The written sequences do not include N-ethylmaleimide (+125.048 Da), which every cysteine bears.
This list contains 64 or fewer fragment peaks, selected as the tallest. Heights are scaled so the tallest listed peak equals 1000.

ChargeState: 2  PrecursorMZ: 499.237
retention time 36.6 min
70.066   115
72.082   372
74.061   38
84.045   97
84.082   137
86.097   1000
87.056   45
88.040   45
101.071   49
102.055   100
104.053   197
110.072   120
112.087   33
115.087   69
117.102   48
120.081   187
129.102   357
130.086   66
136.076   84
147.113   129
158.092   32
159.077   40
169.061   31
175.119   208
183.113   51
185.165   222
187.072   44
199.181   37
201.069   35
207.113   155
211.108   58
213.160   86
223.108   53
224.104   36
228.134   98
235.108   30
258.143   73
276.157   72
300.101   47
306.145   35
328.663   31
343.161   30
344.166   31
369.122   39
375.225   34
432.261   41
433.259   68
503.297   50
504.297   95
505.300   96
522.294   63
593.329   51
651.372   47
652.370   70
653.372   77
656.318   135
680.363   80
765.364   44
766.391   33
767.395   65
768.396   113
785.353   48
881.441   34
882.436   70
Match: EGMSAFVEK (confidence 0.99)
Chemical formula: C43H68N10O15S
Calculated mass: 996.4586 Da
Backbone bonds with an ion: 7 of 8
Source protein: Enoyl-CoA hydratase, mitochondrial (Echs1, P14604)
Residues: 274-282
Precursor neutral mass: 996.459 Da
Order taken from the database: E1-G2
Fragment matches:
  72.082 imm(V)
  84.045 imm(E-18)
  84.082 imm(K-17)
  102.055 a(1)
  104.053 imm(M)
  120.081 imm(F)
  129.102 y(1)-18
  130.086 y(1)-17
  147.113 y(1)
  159.077 a(2)
  169.061 b(2)-18
  187.072 b(2)
  258.143 y(2)-18
  276.157 y(2)
  300.101 b(3)-18
  306.145 internal SAF
  375.225 y(3)
  522.294 y(4)
  593.329 y(5)
  680.363 y(6)

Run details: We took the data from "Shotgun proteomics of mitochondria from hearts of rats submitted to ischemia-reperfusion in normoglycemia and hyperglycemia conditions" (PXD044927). The specimen is from Rattus norvegicus. Experimental condition: material: cardiac mitochondria; treatment: ex vivo ischemia-reperfusion; medium: hyperglycemic Krebs-Henseleit buffer. Protease: trypsin. Instrument for these spectra: Q Exactive HF.